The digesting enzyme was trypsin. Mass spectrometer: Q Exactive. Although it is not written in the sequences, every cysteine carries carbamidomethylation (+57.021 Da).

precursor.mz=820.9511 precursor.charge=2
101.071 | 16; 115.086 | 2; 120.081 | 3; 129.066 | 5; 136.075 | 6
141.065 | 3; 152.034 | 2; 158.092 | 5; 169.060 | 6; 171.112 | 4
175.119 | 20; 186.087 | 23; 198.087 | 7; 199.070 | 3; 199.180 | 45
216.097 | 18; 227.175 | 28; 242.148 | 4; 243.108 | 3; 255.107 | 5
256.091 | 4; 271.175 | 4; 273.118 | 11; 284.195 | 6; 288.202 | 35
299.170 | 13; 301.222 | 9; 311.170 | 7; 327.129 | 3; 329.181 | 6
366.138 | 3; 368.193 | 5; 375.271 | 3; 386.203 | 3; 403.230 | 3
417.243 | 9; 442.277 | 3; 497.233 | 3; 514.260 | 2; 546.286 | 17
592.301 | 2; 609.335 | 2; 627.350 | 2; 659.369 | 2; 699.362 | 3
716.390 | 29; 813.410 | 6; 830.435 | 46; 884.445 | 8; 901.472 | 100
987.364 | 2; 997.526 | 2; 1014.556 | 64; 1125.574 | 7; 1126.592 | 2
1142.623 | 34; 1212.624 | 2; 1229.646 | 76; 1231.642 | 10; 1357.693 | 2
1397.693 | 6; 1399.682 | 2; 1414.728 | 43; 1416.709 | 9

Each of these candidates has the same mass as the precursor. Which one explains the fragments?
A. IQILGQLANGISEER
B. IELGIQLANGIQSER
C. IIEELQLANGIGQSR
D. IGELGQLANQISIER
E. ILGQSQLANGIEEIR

E = ILGQSQLANGIEEIR. b and y ions matched: 2 for A, 1 for B, 3 for C, 3 for D and 16 for E.

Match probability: 99%
Marked peaks: 101.071: imm. Q, 158.092: y1-NH3, 171.112: int(LG), 175.119: y1, 186.087: int(GQ), 198.087: int(QS-H2O), 199.180: a2, 216.097: int(QS), 227.175: b2, 242.148: int(QL), 243.108: int(ANG), 255.107: int(GQS-H2O), 271.175: y2-NH3, 273.118: int(GQS), 284.195: b3, 288.202: y2, 299.170: int(LGQ), 311.170: int(SQL-H2O), 329.181: int(SQL), 386.203: int(LGQS), 417.243: y3, 546.286: y4, 609.335: b6-H2O, 627.350: b6, 659.369: y5, 699.362: y6-NH3, 716.390: y6, 813.410: y7-NH3, 830.435: y7, 884.445: y8-NH3, 901.472: y8, 997.526: y9-NH3, 1014.556: y9, 1125.574: y10-NH3, 1142.623: y10, 1212.624: y11-NH3, 1229.646: y11, 1357.693: y12, 1397.693: y13-NH3, 1414.728: y13